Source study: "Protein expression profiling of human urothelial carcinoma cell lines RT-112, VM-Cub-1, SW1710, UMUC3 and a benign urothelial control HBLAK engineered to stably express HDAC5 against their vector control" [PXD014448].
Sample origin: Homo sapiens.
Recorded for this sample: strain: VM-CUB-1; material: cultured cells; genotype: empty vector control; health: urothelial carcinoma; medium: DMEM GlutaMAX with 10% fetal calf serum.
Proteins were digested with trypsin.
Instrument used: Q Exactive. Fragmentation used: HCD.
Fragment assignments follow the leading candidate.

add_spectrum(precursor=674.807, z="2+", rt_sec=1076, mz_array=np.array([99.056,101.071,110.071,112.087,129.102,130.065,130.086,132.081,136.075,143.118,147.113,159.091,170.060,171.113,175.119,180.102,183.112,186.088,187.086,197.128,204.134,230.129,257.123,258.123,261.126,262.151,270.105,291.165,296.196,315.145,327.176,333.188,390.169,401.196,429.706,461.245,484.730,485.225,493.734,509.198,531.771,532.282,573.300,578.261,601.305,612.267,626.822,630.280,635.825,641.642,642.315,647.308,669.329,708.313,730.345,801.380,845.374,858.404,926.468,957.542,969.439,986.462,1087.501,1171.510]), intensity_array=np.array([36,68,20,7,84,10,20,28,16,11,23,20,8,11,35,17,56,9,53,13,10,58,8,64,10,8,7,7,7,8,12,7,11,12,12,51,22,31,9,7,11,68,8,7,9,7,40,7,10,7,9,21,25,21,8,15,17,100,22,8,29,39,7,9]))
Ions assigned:
a1	101.071
imm R-NH3	112.087
imm W	159.091
y1	175.119
internal QGA	257.123
y2	262.151
b2	315.145
y3	333.188
y5	461.245
y6	532.282
y7-NH3	630.280
y7	647.308
Top hit: [Carbamidomethyl]-AWQGAMDAGAASR
Chance of being right: 35%
Other possibilities: AWQGAM[Carbamidomethyl]DAGAASR, probability 20%; something else, probability 45%
Observed mass: 1347.599 Da